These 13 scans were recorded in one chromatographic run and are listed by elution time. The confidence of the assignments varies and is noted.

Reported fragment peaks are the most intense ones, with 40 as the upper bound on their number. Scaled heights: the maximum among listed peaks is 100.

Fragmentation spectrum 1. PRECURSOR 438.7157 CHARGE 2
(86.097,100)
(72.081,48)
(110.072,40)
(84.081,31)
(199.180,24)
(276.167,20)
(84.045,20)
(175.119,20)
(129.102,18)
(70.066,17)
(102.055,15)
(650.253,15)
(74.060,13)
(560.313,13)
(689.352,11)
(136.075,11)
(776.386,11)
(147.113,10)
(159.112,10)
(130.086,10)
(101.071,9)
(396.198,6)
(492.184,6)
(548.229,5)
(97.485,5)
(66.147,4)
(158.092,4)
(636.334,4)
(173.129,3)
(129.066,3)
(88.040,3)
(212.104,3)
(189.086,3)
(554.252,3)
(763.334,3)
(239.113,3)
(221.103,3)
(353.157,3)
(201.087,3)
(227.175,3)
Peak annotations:
* 84.081 = imm K-17
* 86.097 = imm L/I
* 110.072 = imm H
* 129.102 = y1-18
* 130.086 = y1-17
* 147.113 = y1
* 199.180 = a2
* 227.175 = b2
* 353.157 = internal SAHG
* 492.184 = y4
* 650.253 = y6
* 763.334 = y7
Possible sequences:
1) IISAHGC[+47.9847]K [possible]

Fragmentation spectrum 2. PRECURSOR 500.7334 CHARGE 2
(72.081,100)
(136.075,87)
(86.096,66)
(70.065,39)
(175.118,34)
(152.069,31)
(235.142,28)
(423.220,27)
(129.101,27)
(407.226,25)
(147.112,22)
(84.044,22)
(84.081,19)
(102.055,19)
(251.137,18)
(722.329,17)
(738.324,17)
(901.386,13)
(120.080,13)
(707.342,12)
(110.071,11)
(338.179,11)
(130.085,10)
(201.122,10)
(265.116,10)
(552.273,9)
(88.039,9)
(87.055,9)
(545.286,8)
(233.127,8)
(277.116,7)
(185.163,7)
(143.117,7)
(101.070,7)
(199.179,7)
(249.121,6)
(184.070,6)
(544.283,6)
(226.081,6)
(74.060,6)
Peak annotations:
* 70.065 = imm P
* 72.081 = imm V
* 84.044 = imm E-18
* 84.081 = imm K-17
* 88.039 = imm D
* 102.055 = imm E
* 129.101 = y1-18
* 130.085 = y1-17
* 136.075 = imm Y
* 147.112 = y1
* 235.142 = a2
* 249.121 = internal P[+15.9949]Y-28
* 277.116 = internal P[+15.9949]Y
* 423.220 = y3
* 738.324 = y6
* 901.386 = y7
Possible sequences:
1) VYAEDP[+15.9949]YK [possible]

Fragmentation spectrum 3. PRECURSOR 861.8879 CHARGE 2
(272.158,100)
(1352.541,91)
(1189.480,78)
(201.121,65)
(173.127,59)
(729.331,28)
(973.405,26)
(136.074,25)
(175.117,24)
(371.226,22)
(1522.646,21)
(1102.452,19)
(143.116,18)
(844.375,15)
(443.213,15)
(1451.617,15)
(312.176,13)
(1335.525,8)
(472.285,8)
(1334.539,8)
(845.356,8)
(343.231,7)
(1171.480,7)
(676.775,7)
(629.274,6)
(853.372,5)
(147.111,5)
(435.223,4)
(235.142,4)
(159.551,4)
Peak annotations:
* 136.074 = imm Y
* 173.127 = a2
* 175.117 = y1
* 201.121 = b2
* 272.158 = b3
* 312.176 = y2
* 343.231 = a4
* 371.226 = b4
* 443.213 = y3
* 676.775 = y11(2+)
* 729.331 = y6
* 844.375 = y7
* 853.372 = precursor-17(2+)
* 973.405 = y8
* 1102.452 = y9
* 1171.480 = y10-18
* 1189.480 = y10
* 1334.539 = y11-18
* 1335.525 = y11-17
* 1352.541 = y11
* 1451.617 = y12
* 1522.646 = y13
Possible sequences:
1) TVAVYSEQ[+0.9840]DTGQMHR [probable]
2) TVAVYSEQDTGQ[+0.9840]MHR [unlikely]
Modified residues: deamidation on Q8 | Formula: C71H111N21O27S | Calculated mass: 1721.7679 Da

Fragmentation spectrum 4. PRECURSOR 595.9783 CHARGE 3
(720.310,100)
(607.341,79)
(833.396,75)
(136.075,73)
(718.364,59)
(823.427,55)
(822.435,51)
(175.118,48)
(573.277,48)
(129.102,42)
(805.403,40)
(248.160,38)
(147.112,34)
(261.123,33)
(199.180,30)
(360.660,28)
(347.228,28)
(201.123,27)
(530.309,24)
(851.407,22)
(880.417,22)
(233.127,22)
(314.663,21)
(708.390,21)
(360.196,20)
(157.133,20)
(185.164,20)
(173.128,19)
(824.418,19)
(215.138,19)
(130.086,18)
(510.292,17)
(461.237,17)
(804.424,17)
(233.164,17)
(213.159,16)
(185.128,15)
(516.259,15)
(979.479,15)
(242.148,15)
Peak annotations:
* 129.102 = y1-18
* 130.086 = y1-17
* 136.075 = imm Y
* 147.112 = y1
* 173.128 = internal VT-28
* 201.123 = internal VT
* 233.127 = internal PY-28
* 248.160 = y2
* 261.123 = internal PY
* 347.228 = y3
* 360.660 = b7-18(2+)
* 461.237 = internal TPYV
* 510.292 = y4
* 516.259 = b5-18
* 573.277 = b6-18
* 607.341 = y5
* 708.390 = y6
* 720.310 = b7-18
* 804.424 = y7-18
* 805.403 = y7-17
* 822.435 = y7
* 833.396 = b8-18
* 851.407 = b8
Possible sequences:
1) Q[+0.9840]GPLHGM[+15.9949]LINTPYVTK [probable]
Modified residues: deamidation on Q1 and oxidation on M7 | Formula: C80H128N20O24S | Calculated mass: 1784.9131 Da | Protein: Acetyl-CoA carboxylase 1 (Acaca, Q5SWU9)

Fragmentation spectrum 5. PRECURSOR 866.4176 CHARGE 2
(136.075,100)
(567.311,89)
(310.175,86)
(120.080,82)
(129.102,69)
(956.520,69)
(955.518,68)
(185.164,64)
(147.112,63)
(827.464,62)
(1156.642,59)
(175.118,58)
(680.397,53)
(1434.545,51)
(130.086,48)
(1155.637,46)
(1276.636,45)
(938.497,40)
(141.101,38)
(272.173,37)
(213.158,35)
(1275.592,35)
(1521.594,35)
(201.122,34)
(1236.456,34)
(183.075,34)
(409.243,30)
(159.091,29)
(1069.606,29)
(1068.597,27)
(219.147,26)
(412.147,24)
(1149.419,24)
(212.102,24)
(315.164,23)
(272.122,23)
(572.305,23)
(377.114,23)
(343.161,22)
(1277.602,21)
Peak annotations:
* 120.080 = imm F
* 129.102 = y1-18
* 130.086 = y1-17
* 136.075 = imm Y
* 147.112 = y1
* 183.075 = b2-18
* 201.122 = internal SI
* 310.175 = y2
* 377.114 = internal GGN[+0.9840]M[+15.9949]
* 409.243 = y3
* 412.147 = b5-18
* 567.311 = y5
* 680.397 = y6
* 827.464 = y7
* 938.497 = y8-17
* 955.518 = y8
* 956.520 = y8 isotope
* 1068.597 = y9
* 1069.606 = y9 isotope
* 1155.637 = y10
* 1156.642 = y10 isotope
Possible sequences:
1) EAGGN[+0.9840]M[+15.9949]SIQFLGTVYK [probable]
2) EAGGNM[+15.9949]SIQFLGTVYK picked at isotope +1 [unlikely]
Modified residues: deamidation on N5 and oxidation on M6 | Formula: C76H118N18O26S | Calculated mass: 1730.8185 Da | Protein: Propionyl-CoA carboxylase alpha chain, mitochondrial (Pcca, Q91ZA3)

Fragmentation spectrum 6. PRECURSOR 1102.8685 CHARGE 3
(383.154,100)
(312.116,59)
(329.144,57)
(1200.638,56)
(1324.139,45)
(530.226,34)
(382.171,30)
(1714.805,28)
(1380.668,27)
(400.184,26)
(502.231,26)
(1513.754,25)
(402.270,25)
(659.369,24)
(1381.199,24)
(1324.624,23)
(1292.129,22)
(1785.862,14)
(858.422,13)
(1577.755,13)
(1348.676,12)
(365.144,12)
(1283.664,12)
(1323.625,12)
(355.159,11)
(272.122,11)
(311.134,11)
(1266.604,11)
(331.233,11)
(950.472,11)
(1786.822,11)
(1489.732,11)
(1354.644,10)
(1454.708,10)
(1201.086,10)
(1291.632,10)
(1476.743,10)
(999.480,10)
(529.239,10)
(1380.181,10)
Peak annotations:
* 272.122 = internal AEA
* 311.134 = b3-18
* 312.116 = b3-17
* 329.144 = b3
* 331.233 = y3
* 382.171 = b4-18
* 383.154 = b4-17
* 400.184 = b4
* 402.270 = y4
* 529.239 = b5-18
* 530.226 = b5-17
* 659.369 = y7
* 1200.638 = y12
* 1201.086 = y22-17(2+)
* 1266.604 = y23(2+)
* 1292.129 = y24-64(2+)
* 1324.139 = y24(2+)
* 1324.624 = b23(2+)
* 1348.676 = y25-64(2+)
* 1380.668 = y25(2+)
* 1476.743 = y14
* 1489.732 = y27(2+)
* 1577.755 = y15
* 1714.805 = y16
* 1785.862 = y17
Possible sequences:
1) QAEAFLN[+0.9840]NQEYVLAHTEM[+15.9949]PTTLEGAEAAIK [possible]
2) QAEAFLNNQEYVLAHTEM[+15.9949]PTTLEGAEAAIK picked at isotope +1 [unlikely]
3) QAEAFLNN[+0.9840]QEYVLAHTEM[+15.9949]PTTLEGAEAAIK [unlikely]
4) QAEAFLNNQ[+0.9840]EYVLAHTEM[+15.9949]PTTLEGAEAAIK [unlikely]
Protein: Spectrin beta chain, non-erythrocytic 1 (Sptbn1, Q62261)

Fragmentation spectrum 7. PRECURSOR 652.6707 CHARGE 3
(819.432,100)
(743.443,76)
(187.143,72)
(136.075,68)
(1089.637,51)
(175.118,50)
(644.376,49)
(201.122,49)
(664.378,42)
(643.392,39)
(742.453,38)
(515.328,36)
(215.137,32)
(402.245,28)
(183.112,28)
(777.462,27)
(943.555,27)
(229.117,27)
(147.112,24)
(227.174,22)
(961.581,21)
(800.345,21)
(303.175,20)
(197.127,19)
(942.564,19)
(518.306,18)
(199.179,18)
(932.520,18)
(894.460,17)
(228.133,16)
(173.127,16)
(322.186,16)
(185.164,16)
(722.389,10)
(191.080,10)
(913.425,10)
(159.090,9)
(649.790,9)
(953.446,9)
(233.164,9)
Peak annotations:
* 175.118 = y1
* 201.122 = a2
* 229.117 = b2
* 303.175 = y2
* 402.245 = y3
* 515.328 = y4
* 643.392 = y5
* 742.453 = y6
* 942.564 = y8
Possible sequences:
1) EVFFM[+15.9949]NTQSIVQLVQR picked at isotope +1 [possible]
2) EVFFM[+15.9949]N[+0.9840]TQSIVQLVQR [unlikely]
3) EVFFM[+15.9949]NTQSIVQ[+0.9840]LVQR [unlikely]
4) EVFFM[+15.9949]NTQ[+0.9840]SIVQLVQR [unlikely]

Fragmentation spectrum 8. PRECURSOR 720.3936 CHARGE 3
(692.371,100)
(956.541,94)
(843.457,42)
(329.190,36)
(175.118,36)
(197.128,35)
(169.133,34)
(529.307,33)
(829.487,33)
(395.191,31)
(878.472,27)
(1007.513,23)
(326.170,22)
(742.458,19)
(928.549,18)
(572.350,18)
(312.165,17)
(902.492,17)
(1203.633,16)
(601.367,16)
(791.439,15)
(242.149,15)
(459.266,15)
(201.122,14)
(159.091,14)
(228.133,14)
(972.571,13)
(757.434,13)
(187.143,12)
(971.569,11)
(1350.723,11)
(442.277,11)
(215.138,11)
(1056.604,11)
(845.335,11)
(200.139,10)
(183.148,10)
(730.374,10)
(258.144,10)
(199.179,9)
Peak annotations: none made
Possible sequences: no reliable match

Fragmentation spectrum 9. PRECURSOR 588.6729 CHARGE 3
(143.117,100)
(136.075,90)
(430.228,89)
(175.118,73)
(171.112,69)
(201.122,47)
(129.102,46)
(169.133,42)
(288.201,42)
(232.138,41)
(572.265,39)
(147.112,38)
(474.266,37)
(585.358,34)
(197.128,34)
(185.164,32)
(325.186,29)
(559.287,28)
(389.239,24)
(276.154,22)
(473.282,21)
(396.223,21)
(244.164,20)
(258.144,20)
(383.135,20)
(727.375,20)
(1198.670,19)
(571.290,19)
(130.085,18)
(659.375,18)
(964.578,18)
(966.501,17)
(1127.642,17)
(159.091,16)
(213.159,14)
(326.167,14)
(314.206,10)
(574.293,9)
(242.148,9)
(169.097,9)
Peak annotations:
* 129.102 = y1-18
* 130.085 = y1-17
* 136.075 = imm Y
* 143.117 = a2
* 147.112 = y1
* 171.112 = b2
* 242.148 = b3
* 325.186 = internal PVQ
* 326.167 = internal IPD
* 396.223 = internal APVQ
* 559.287 = internal PVQAY
* 585.358 = y5
* 964.578 = y8
* 1127.642 = y9
* 1198.670 = y10
Possible sequences:
1) GLAPVQAYLH[+15.9949]IPDIIK [unlikely]

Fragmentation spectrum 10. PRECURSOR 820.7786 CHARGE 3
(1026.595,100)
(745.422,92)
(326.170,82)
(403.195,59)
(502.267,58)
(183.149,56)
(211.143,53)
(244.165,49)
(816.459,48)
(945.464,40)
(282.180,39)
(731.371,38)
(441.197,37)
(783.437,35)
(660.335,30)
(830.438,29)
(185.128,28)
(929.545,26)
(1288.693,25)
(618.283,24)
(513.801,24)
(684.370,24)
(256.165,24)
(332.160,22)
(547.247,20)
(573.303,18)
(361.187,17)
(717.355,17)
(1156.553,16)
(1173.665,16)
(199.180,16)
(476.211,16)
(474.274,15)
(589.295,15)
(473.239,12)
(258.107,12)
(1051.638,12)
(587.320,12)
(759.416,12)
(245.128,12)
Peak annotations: none made
Possible sequences: no confident match

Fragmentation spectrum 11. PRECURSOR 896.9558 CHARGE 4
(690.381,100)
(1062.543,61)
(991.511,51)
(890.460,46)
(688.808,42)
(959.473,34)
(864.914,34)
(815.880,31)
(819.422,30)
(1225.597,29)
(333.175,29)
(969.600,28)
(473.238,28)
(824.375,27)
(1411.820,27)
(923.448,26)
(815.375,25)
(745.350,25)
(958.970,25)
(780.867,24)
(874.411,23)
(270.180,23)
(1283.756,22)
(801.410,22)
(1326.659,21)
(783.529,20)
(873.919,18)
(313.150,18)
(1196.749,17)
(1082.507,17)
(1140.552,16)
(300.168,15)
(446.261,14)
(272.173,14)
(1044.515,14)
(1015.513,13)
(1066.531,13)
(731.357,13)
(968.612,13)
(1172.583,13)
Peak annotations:
* 270.180 = internal VVA
* 333.175 = y3
* 446.261 = y4
* 473.238 = internal PFID
* 688.808 = b11(2+)
* 690.381 = y6
* 745.350 = b12(2+)
* 780.867 = b13(2+)
* 801.410 = y7-18
* 815.375 = b14-18(2+)
* 815.880 = b14-18(2+) isotope
* 819.422 = y7
* 864.914 = b15-18(2+)
* 873.919 = b15(2+)
* 890.460 = y8
* 923.448 = b16(2+)
* 958.970 = b17(2+)
* 959.473 = b17(2+) isotope
* 991.511 = y9
* 1015.513 = b18(2+)
* 1062.543 = y10
* 1225.597 = y11
* 1326.659 = y12
Possible sequences:
1) VKVEN[+0.9840]HYDFQDIASVVALTQTYATAEPFIDAK [possible]
2) VKVENHYDFQ[+0.9840]DIASVVALTQTYATAEPFIDAK [unlikely]
Protein: Synapsin-2 (Syn2, Q64332)

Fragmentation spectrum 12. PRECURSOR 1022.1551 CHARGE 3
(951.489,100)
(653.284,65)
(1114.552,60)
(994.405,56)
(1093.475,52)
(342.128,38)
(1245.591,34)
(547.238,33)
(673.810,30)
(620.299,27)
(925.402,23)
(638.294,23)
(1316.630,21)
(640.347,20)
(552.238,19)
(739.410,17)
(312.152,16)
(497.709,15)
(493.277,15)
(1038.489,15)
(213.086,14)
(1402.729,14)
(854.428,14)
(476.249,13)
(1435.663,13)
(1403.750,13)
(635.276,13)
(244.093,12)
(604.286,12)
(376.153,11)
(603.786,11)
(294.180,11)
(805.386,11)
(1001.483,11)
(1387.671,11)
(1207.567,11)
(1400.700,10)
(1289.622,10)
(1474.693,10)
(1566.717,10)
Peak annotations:
* 294.180 = y2
* 312.152 = internal PDV
* 342.128 = internal PED
* 476.249 = y8(2+)
* 493.277 = y4
* 640.347 = y5
* 739.410 = y6
* 854.428 = y7
* 951.489 = y8
* 1114.552 = y9
* 1245.591 = y10
* 1316.630 = y11
* 1387.671 = y12
* 1474.693 = y13
Possible sequences:
1) IDRHGEEVTPEDVLSAAMYPDVFAQFK [probable]
Modified residues: none | Formula: C137H206N34O44S | Calculated mass: 3063.4648 Da

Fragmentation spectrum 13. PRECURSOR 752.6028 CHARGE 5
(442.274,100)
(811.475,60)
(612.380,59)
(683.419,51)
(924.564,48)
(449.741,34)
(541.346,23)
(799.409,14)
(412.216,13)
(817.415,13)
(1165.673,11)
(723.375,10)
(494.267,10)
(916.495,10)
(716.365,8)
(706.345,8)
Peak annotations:
* 412.216 = internal PSVQ
* 442.274 = y4
* 449.741 = b9-18(2+)
* 494.267 = b10(2+)
* 541.346 = y5
* 612.380 = y6
* 683.419 = y7
* 716.365 = b7
* 799.409 = b8-18
* 811.475 = y8
* 817.415 = b8
* 916.495 = b9
* 924.564 = y9
Possible sequences:
1) LHPAPEATVAATC[+57.0215]AFPSVQAAVDSTVQILQAAVPVAR picked at isotope +2 [probable]
Modified residues: carbamidomethylation on C13 | Formula: C166H270N46O51S | Calculated mass: 3755.9669 Da | Protein: Probable D-lactate dehydrogenase, mitochondrial (Ldhd, Q7TNG8)

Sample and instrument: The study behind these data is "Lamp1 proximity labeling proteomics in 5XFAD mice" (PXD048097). Organism: Mus musculus. Experimental condition: treatment: proximity labeling with Lamp1 bait. Cleaved with trypsin. The instrument was Q Exactive, and the fragmentation method was HCD.